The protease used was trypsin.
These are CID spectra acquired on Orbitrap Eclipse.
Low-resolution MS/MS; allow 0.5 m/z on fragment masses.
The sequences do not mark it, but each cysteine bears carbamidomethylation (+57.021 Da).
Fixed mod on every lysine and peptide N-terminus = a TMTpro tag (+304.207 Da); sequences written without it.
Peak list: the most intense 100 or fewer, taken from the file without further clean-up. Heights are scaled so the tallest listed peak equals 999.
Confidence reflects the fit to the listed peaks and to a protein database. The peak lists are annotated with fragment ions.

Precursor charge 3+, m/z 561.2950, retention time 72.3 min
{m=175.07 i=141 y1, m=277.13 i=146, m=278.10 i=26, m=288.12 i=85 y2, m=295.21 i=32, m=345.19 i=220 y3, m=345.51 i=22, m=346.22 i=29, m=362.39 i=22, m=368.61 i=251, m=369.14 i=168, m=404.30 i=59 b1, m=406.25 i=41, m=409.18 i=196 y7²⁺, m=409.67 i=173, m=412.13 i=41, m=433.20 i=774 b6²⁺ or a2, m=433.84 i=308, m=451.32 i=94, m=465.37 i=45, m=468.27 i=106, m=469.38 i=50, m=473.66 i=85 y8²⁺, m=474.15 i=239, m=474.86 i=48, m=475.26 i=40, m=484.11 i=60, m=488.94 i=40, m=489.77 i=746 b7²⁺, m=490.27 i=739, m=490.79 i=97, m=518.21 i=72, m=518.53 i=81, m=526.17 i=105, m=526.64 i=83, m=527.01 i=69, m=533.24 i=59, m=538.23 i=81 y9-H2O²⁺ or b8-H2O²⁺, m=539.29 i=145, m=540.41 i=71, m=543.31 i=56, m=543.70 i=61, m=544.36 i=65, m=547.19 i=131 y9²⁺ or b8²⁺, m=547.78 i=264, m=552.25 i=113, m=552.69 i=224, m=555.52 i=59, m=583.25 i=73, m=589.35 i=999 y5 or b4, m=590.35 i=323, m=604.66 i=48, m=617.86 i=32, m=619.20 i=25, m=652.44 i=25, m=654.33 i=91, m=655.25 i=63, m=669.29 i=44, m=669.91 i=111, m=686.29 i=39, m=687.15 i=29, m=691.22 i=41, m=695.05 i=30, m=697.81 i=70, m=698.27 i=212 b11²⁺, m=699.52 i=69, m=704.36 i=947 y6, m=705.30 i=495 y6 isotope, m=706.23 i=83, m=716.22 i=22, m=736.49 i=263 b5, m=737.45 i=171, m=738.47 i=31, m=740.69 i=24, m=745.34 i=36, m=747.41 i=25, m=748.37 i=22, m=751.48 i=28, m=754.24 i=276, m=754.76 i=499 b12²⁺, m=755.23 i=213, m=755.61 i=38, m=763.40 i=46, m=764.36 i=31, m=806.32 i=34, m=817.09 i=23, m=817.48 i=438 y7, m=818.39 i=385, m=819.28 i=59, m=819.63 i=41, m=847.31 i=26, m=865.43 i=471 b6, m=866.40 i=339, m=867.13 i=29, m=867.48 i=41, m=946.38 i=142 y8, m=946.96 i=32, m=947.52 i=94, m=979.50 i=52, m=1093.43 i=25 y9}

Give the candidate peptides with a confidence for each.
1) VGGAFEIDDEGIR | confident, 99%

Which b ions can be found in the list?
b1, b5, b6, b7, b11 and b12.

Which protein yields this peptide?
UDP-N-acetylglucosamine 1-carboxyvinyltransferase (murA, A0A291Q9L6), residues 278 to 290.